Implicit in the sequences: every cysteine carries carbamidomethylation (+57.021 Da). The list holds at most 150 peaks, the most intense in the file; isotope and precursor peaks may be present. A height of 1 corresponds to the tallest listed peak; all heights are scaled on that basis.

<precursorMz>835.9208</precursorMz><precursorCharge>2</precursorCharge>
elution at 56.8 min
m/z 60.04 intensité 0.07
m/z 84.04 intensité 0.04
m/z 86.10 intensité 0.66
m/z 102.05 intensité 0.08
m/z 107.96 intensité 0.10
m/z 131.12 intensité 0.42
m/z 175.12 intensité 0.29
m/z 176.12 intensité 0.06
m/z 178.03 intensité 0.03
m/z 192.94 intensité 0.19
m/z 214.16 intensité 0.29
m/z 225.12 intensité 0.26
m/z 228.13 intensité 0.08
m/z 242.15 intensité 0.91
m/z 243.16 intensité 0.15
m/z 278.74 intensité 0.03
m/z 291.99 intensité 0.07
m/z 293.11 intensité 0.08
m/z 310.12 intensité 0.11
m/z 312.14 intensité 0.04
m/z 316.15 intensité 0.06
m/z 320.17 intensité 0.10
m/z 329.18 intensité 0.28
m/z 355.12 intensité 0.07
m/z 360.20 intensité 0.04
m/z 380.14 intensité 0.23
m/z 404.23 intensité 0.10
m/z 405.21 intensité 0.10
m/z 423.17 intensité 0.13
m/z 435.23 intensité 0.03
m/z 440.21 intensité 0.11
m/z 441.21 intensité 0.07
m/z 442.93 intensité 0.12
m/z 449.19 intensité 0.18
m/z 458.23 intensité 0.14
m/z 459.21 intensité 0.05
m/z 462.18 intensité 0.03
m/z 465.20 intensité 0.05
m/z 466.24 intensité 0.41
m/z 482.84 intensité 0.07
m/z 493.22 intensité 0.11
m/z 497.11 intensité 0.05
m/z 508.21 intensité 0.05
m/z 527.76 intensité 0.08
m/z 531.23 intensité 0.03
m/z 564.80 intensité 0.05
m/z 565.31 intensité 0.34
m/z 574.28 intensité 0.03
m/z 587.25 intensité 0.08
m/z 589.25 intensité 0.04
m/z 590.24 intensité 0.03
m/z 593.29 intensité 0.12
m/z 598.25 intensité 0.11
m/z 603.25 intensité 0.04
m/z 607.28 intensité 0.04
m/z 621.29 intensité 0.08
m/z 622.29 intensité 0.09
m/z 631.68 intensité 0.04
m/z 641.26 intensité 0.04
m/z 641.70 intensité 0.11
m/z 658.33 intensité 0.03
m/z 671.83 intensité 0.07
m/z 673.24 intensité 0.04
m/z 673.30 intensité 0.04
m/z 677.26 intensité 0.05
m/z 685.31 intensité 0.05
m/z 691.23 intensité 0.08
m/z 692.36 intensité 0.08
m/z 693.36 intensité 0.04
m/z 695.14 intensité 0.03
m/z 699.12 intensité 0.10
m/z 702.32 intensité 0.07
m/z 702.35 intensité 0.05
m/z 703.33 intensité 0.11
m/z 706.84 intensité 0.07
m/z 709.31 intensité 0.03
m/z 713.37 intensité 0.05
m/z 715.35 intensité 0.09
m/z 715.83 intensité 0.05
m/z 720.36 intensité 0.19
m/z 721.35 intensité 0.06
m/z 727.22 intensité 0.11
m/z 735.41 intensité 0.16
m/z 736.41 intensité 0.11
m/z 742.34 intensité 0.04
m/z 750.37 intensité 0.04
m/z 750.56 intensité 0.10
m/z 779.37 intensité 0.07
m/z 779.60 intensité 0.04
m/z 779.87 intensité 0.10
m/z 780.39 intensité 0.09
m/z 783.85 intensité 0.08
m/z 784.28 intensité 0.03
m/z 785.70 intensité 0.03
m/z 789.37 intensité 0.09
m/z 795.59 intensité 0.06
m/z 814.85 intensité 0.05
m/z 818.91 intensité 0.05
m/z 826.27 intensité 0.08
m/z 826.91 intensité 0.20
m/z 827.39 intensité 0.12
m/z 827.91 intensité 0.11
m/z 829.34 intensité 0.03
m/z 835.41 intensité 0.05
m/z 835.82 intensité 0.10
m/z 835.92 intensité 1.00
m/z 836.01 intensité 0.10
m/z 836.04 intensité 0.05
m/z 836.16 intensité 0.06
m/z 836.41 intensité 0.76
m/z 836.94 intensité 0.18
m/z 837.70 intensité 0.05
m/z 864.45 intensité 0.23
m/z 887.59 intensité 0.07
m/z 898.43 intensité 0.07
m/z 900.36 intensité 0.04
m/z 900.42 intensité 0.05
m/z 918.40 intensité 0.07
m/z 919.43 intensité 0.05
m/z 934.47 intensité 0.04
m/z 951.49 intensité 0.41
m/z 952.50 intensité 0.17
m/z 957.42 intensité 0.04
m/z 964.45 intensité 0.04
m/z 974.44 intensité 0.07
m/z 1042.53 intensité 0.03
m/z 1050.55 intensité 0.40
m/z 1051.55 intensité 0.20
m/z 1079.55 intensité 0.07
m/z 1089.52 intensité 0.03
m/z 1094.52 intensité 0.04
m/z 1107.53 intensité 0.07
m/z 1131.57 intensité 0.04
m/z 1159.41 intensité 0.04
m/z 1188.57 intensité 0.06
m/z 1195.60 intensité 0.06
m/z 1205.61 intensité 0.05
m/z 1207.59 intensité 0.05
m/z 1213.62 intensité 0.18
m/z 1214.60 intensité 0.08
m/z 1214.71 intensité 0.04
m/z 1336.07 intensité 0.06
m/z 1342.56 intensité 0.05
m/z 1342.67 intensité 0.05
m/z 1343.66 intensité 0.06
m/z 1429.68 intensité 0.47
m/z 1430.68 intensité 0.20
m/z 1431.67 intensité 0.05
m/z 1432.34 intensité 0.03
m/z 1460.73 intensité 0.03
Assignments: imm. L/I at 86.10 | y_1 at 175.12 | a_2 at 214.16 | int. VQ at 228.13 | b_2 at 242.15 | b_2 13C at 243.16 | b_3 at 329.18 | int. SEY at 380.14 | b_4-H2O at 440.21 | b_4 at 458.23 | y_3 at 466.24 | y_4 at 565.31 | b_5 at 621.29 | y_11++ at 671.83 | a_6 at 692.36 | a_6 13C at 693.36 | b_6-H2O at 702.35 | b_6-NH3 at 703.33 | y_12-NH3++ at 706.84 | y_12++ at 715.35 | b_6 at 720.36 | y_6 at 735.41 | y_6 13C at 736.41 | y_13++ at 779.37 | y_13++ 13C at 779.87 | b_7-H2O at 789.37 | prec-H2O++ at 826.91 | prec-NH3++ at 827.39 | prec++ at 835.92 | y_7 at 864.45 | y_8-NH3 at 934.47 | y_8 at 951.49 | y_8 13C at 952.50 | y_9 at 1050.55 | b_10-NH3 at 1089.52 | b_11-NH3 at 1188.57 | y_10-H2O at 1195.60 | b_11 at 1205.61 | y_10 at 1213.62 | y_11 at 1342.67 | y_11 13C at 1343.66 | y_12 at 1429.68 | y_12 13C at 1430.68 | y_12 13C2 at 1431.67
Suggested sequence: LQSEYVSEGIVQYR
Conf.: confident
Mods: none
Elemental formula: C74H115N19O25
Calculated monoisotopic mass: 1669.8312 Da
Precursor error: -2.5 ppm
Intensity explained: 52%
Cleavages seen: 11 of 13
Protein match: DsbA family protein (dsbG, I3R405)
Location: 100-113
Protein's organism: Haloferax mediterranei
Order not shown by the fragments: G9-I10, Q12-Y13

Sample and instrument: This one is from Haloferax mediterranei ATCC 33500. Sample conditions: strain: R-4 (ATCC 33500); material: membrane fraction (detergent micelles); genotype: wild type; treatment: anaerobic with 50 mM nitrate (denitrifying); time: 6 days anaerobic incubation; medium: 20% salt water with 0.5% yeast extract; extract: Triton X-100 solubilised membrane proteins; method: reversed-phase peptide LC, positive ESI QTOF, Auto MS/MS. The peptides come from proteins digested with trypsin. Tandem mass spectra were obtained by CID.